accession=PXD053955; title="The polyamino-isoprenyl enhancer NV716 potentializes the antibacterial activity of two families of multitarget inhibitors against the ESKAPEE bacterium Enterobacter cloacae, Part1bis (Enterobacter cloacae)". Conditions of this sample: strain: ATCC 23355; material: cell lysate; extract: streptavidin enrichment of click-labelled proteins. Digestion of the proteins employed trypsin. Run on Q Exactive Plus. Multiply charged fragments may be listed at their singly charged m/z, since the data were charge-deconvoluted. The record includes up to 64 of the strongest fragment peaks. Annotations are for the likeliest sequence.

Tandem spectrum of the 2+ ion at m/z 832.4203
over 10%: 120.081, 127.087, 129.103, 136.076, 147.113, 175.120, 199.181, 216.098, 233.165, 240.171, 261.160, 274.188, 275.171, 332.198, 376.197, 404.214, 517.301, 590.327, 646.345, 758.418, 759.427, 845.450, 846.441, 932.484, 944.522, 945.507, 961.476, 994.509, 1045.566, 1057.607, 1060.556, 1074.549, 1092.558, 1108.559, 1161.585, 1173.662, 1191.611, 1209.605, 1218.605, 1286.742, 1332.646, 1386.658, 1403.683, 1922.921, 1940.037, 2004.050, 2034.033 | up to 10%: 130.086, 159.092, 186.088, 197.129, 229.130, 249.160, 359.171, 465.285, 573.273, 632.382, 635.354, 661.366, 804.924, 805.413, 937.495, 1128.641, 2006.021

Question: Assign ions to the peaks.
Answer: 147.11: y1 +K | 275.17: y3 +GA | 404.21: y4 +E | 517.30: y5 +L | 646.35: y6 +E | 759.43: y7 +L | 945.51: y8 +W | 1074.55: y9 +E | 1161.59: y10 +S | 1218.61: y11 +G | 1332.65: y12 +N | 1403.68: y13 +A | 261.16: b2 +FL | 332.20: b3 +A | 129.10: y1-H2O | 130.09: y1-NH3 | 1386.66: y13-NH3 | 573.27: b6-NH3 | 233.17: a2 | 186.09: int AN | 120.08: Imm-F | 159.09: Imm-W

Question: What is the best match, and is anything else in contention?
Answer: FLANGSEWLELEGAK 99%

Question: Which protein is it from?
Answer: YjjI family glycine radical enzyme (DN595_21640, A0AB37VDR0), residues 79 to 93 (other genes whose proteins hold it: 5).

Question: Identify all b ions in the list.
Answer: b2 and b3.